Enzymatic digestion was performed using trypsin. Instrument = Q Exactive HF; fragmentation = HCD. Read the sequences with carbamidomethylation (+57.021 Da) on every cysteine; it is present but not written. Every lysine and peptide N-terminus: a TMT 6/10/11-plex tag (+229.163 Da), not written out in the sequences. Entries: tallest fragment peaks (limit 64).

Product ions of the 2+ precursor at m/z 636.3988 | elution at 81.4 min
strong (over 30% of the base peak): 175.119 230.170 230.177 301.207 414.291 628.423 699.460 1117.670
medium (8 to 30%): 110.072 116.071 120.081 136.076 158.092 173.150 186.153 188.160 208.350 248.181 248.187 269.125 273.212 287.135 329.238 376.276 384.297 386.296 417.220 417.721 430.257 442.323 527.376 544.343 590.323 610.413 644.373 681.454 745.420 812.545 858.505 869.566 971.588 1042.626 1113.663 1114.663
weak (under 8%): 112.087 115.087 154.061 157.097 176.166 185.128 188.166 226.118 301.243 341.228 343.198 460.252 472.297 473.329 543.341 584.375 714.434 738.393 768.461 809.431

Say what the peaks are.
230.170	cleaved tag
175.119	y1
301.207	b1
699.460	b5
414.291	b2
628.423	b4
273.212	a1
869.566	b7
527.376	b3
858.505	y8
971.588	y9
745.420	y7
610.413	b4-H2O
158.092	y1-NH3
386.296	a2
812.545	b6
287.135	y2-NH3
681.454	b5-H2O
644.373	y6
460.252	y4
157.097	int(GV)
343.198	int(TALG)
112.087	Imm-R-NH3
185.128	int(AL)

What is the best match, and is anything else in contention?
AIITALGVER - very high, 99%

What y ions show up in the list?
y1, y4, y6, y7, y8 and y9.

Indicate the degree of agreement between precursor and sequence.
Using the theoretical m/z of 636.3979, one obtains an error of +1.5 ppm.